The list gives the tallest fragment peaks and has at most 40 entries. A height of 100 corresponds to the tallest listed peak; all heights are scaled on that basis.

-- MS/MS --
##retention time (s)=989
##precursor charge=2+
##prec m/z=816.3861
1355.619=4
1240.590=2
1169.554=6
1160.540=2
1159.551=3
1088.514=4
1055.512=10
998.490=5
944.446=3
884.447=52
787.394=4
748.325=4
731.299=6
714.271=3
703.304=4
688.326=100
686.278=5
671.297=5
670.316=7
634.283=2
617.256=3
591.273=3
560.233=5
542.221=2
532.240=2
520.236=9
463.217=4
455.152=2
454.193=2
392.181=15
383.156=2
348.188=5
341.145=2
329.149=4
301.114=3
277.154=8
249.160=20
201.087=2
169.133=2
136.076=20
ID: YLDANGNPVPAGDNSK, near certain
Mass error: -0.7 ppm; Bonds covered: 12 of 15; Order not shown by the fragments: Y1-L2, N14-K16
Interpreted peaks: 136.076 immonium Y, 249.160 a2, 277.154 b2, 301.114 int(DAN), 341.145 int(PAGD), 348.188 y3, 392.181 b3, 463.217 b4, 520.236 y5, 542.221 int(PAGDNS), 560.233 b5-NH3, 591.273 y6, 617.256 b6-NH3, 634.283 b6, 670.316 y7-H2O, 671.297 y7-NH3, 688.326 y7, 731.299 b7-NH3, 748.325 b7, 787.394 y8, 884.447 y9, 944.446 b9, 998.490 y10, 1055.512 y11, 1169.554 b12, 1240.590 y13, 1355.619 y14

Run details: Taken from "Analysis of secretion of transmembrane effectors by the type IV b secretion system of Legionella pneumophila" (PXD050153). The material is from Legionella pneumophila. Enzyme used for proteolysis: trypsin. Instrument: Q Exactive (fragmentation by HCD).